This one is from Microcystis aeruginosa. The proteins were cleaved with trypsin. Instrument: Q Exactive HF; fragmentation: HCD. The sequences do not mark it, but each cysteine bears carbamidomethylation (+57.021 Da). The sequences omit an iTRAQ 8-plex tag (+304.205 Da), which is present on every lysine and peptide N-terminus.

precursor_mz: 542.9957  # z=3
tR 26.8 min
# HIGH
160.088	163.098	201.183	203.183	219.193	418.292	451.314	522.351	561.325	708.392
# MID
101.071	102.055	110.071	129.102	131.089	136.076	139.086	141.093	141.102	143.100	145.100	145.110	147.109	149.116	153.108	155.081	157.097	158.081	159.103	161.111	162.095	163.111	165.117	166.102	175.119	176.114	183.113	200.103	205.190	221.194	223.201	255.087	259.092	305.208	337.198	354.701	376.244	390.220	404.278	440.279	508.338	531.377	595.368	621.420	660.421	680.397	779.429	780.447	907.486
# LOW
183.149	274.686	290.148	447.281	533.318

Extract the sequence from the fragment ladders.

For precursor m/z 542.9957 and charge 3+: neutral mass 1625.965 Da.

y-ion ladder, read starting at the C-terminus, from H2O plus a proton (19.018):
y1 451.314: +432.296 = K(+304.21)
y2 522.351: +71.037 = A
y3 621.420: +99.069 = V
From the last y ion up to MH+: 1005.55 = a gap (residues unknown)

With a proton (1.007) as the starting point, the b ladder from the N-terminus reads:
b1 376.244: +375.237 = A with the terminal +304.21
b2 447.281: +71.037 = A
b? 561.325: +114.044 = perhaps N, or G + G
b? 708.392: +147.067 = F
b? 779.429: +71.037 = A
b? 907.486: +128.057 = Q

Between the cleavages of b 907.486 and y 621.420, by the precursor mass: 99.07 = V

So far the sequence reads AA{114.044}FAQVVAK, with masses in place of the unread parts.

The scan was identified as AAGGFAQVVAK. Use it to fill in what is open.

GG weighs 114.043, for the gap of 114.044.
Whole peptide: calculated 1625.971 Da, measured 1625.965.

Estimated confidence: 99%
Fragment matches:
- 451.314: y1+
- 522.351: y2+
- 621.420: y3+
- 376.244: b1+
- 447.281: b2+
- 561.325: b4+
- 708.392: b5+
- 779.429: b6+
- 907.486: b7+
- 680.397: a5+
- 101.071: imm(Q)
- 305.208: intact tag